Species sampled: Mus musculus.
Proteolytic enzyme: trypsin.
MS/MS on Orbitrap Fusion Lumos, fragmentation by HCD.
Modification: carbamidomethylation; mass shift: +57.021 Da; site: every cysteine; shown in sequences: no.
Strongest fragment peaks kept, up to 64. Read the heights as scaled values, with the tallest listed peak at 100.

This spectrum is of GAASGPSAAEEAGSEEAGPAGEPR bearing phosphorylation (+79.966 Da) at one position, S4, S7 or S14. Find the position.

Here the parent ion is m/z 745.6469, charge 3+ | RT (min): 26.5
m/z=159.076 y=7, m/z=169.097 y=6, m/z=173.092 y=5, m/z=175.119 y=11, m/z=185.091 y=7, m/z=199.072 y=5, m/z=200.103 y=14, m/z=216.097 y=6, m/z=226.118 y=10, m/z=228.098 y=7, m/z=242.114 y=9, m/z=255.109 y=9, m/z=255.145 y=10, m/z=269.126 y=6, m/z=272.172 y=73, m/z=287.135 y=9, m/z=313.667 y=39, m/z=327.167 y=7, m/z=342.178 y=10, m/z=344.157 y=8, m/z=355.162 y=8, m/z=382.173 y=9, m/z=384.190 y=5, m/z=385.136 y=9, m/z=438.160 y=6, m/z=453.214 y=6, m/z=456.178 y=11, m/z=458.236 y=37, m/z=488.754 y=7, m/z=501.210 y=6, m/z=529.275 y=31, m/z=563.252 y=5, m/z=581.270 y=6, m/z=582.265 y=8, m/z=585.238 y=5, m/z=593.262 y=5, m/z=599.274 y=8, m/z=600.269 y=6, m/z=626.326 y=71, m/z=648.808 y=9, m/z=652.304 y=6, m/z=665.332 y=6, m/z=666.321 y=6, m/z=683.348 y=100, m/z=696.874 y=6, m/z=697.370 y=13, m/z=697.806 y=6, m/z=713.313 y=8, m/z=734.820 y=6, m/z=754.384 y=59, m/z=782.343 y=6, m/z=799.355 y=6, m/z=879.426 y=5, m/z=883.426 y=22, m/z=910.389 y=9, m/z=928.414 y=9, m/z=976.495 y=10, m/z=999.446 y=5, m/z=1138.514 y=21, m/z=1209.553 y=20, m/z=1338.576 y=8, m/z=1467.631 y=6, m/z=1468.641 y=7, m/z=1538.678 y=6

Site: S14. Peptide: GAASGPSAAEEAGS[+79.9663]EEAGPAGEPR. Ion evidence (b8 at 599.274, b10 at 799.355 and b12 at 999.446) fits S14, not S7. Ion(s) b4 at 287.135, b5 at 344.157 and b8 at 599.274: match for S14, no match for S4.

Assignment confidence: secure, 99%
Identified fragments:
int AS 159.076
int PA 169.097
y1 175.119
int PS 185.091
b3 200.103
int ASG 216.097
int AGP 226.118
int SGP 242.114
y2-17 255.145
b4-18 269.126
y2 272.172
b4 287.135
y6(2+) 313.667
int PSAA 327.167
y7(2+) 342.178
b5 344.157
int EAGP 355.162
y3-17 384.190
y4 458.236
y5 529.275
b8-18 581.270
b8 599.274
y6 626.326
b9-18 652.304
y7-18 665.332
y7-17 666.321
y7 683.348
y8 754.384
b10 799.355
y9 883.426
b11-18 910.389
b12 999.446
y12-98 1138.514
y13-98 1209.553
y15-98 1467.631
y15-98 13C 1468.641
y16-98 1538.678